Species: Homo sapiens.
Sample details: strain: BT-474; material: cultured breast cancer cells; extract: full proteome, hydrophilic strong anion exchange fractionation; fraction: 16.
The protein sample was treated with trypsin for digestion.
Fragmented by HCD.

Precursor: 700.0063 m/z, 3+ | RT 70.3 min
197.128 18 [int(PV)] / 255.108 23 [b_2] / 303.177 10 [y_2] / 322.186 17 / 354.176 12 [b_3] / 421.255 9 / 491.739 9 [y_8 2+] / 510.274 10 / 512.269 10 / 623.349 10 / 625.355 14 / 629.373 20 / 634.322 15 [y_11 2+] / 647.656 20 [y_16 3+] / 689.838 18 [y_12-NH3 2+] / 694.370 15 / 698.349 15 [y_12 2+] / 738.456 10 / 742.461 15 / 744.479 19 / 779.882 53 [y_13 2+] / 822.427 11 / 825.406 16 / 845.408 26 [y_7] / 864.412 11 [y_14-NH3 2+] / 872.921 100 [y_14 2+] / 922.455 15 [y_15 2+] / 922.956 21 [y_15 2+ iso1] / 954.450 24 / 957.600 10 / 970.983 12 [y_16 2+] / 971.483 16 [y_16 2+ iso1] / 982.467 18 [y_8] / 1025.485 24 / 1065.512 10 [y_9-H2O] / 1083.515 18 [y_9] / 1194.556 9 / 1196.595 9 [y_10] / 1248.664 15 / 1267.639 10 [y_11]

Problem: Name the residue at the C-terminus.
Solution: Residue: arginine (R).

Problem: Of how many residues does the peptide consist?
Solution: It has 17 residues.

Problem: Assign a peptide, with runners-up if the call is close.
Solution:
#1 [Carbamyl]-NPVWYQALTHGLNEEQR - 0.99